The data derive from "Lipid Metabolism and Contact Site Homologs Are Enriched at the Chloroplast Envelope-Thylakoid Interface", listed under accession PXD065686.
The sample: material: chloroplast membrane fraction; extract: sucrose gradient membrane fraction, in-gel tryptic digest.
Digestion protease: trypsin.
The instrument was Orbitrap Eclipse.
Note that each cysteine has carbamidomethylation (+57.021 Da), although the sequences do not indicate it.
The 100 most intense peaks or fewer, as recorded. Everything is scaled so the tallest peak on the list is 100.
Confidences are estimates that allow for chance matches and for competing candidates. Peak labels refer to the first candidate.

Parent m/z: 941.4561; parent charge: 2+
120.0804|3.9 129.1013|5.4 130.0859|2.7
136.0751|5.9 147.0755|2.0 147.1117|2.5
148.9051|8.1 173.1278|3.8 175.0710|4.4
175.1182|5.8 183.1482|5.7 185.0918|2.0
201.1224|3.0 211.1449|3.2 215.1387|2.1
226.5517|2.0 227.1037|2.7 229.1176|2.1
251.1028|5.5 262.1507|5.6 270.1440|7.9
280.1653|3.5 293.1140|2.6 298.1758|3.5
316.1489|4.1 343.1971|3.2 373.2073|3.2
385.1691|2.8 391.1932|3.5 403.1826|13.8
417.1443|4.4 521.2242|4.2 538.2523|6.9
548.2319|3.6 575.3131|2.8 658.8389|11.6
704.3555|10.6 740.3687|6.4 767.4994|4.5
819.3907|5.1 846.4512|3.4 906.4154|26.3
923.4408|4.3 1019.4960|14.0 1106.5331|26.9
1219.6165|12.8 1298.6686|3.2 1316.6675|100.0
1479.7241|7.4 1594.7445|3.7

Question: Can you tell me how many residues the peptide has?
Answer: 17 residues in total.

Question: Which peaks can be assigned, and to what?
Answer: 136.0751 imm(Y) | 147.0755 a2 | 173.1278 SL-CO internal | 175.0710 b2 | 175.1182 y1 | 183.1482 PL-CO internal | 201.1224 SL internal | 211.1449 PL internal | 229.1176 LD internal | 262.1507 y2 | 270.1440 b3-H2O | 280.1653 PLS-H2O internal | 298.1758 PLS internal | 316.1489 SLD internal | 385.1691 b4-H2O | 391.1932 y3 | 403.1826 b4 | 548.2319 b5-H2O | 575.3131 y5 | 658.8389 y12++ | 704.3555 y6 | 740.3687 y13++ | 819.3907 y7 | 906.4154 y8 | 1019.4960 y9 | 1106.5331 y10 | 1219.6165 y11 | 1298.6686 y12-H2O | 1316.6675 y12 | 1479.7241 y13 | 1594.7445 y14

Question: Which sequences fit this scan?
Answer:
1) SSLDYPLSISDEALESR	99%